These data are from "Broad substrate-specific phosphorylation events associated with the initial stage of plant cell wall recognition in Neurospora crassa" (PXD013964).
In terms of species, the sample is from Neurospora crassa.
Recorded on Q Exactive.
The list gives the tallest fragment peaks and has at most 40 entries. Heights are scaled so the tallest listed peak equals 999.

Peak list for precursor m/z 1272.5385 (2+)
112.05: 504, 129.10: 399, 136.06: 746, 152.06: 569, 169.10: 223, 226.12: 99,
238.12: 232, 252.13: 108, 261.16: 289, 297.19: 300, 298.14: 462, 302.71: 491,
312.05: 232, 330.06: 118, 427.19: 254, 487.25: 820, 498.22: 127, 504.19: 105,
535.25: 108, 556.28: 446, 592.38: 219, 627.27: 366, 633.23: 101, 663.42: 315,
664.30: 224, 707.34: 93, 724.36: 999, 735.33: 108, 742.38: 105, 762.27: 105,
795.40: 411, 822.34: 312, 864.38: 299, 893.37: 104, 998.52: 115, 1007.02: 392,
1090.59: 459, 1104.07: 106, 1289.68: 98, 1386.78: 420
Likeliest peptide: T(ph)AT(ph)PAEEAEPAKPVVAPAS(ph)PENK
Est. probability: 99%
Calculated monoisotopic mass: 2543.0635 Da
Measured neutral mass: 2543.062 Da
Residues whose order the peaks leave open: T1-V15, P17-S19, P20-E21, N22-K23
Fragment annotation:
| m/z | ion |
|---|---|
| 129.10 | y1-H2O |
| 169.10 | int. PA |
| 261.16 | y2 |
| 297.19 | int. PAK |
| 298.14 | int. PAE |
| 427.19 | int. PAEE |
| 487.25 | y4 |
| 498.22 | int. PAEEA |
| 504.19 | b5-H3PO4 |
| 556.28 | y5-H3PO4 |
| 592.38 | int. PAKPVV |
| 627.27 | int. PAEEAE |
| 633.23 | b6-H3PO4 |
| 724.36 | y7-H3PO4 |
| 762.27 | b7-H3PO4 |
| 795.40 | y8-H3PO4 |
| 822.34 | y7 |
| 893.37 | y8 |
| 1007.02 | y20-H3PO4²⁺ |
| 1090.59 | y11-H3PO4 |
| 1289.68 | y13-H3PO4 |
| 1386.78 | y14-H3PO4 |